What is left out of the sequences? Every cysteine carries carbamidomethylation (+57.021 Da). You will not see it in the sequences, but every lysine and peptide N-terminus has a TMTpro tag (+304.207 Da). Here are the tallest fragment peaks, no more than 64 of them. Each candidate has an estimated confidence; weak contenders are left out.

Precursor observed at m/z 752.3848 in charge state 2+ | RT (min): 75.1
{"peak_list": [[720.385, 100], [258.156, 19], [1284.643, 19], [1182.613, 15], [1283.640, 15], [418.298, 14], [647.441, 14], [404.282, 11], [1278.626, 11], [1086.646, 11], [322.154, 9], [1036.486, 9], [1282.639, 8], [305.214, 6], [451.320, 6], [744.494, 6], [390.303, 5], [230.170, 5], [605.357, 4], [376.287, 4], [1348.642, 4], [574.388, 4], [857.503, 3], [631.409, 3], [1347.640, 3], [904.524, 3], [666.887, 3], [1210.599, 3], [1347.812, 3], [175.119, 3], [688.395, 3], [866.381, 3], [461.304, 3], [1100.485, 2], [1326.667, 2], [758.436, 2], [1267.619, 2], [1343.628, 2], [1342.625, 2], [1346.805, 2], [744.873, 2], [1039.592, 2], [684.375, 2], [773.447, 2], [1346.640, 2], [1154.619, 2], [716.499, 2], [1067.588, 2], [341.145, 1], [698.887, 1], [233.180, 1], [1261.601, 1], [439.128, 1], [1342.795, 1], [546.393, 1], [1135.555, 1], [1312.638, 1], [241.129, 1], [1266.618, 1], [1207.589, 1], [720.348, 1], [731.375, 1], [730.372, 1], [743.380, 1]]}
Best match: VGLGICYDM(ox)R - 0.99
Calculated mass: 1502.7546 Da
Error: +0.3 ppm
Explained intensity: 55%
Bonds covered: 9 of 9
Protein: Omega-amidase NIT2 (NIT2, Q9NQR4)
Protein positions: 148-157
Protein's organism: Homo sapiens
Ion assignments:
y1	175.119
y2-CH4SO	258.156
tag ion	305.214
y2	322.154
a1	376.287
b1	404.282
b2	461.304
a3	546.393
b3	574.388
b4	631.409
a5	716.499
precursor-CH4SO²⁺	720.385
precursor-H2O²⁺	743.380
b5	744.494
y7-CH4SO	866.381
b6	904.524
y9-CH4SO	1036.486
a7	1039.592
b7	1067.588
y9	1100.485
a8	1154.619
b8	1182.613

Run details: The biological source of the sample is Homo sapiens. Experimental condition: strain: GSC456; material: glioblastoma stem cells; health: glioblastoma; fraction: 04. Cleavage enzyme: trypsin. Acquired on Orbitrap Fusion Lumos with HCD.